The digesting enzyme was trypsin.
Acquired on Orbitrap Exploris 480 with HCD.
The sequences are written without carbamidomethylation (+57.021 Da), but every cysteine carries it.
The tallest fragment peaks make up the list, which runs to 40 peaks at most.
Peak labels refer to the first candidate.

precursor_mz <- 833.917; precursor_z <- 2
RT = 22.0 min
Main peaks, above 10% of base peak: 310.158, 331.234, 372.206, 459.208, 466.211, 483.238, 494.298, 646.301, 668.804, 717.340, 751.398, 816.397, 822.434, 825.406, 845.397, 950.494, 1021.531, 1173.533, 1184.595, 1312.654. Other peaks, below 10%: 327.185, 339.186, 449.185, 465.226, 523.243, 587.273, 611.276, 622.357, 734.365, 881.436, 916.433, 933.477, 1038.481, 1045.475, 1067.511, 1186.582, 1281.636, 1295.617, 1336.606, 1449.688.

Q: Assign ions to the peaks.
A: y3 +LAK (331.234); y4 +Y (494.298); y5 +Q (622.357); y6 +E (751.398); y7 +A (822.434); y8 +Q (950.494); y9 +A (1021.531); y10 +Y (1184.595); y11 +Q (1312.654); b2 +K[+226.0776]Q (483.238); b3 +Y (646.301); b4 +A (717.340); b5 +Q (845.397); b6 +A (916.433); b7 +E (1045.475); b7++ (523.243); b8 +Q (1173.533); b8++ (587.273); b9 +Y (1336.606); b9++ (668.804); b10 +L (1449.688); y6-NH3 (734.365); y11-NH3 (1295.617); b2-H2O (465.226); b2-NH3 (466.211); a1 (327.185); parent-NH3++ (825.406)

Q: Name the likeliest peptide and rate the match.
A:
1. K[+226.0776]QYAQAEQYLAK [90%]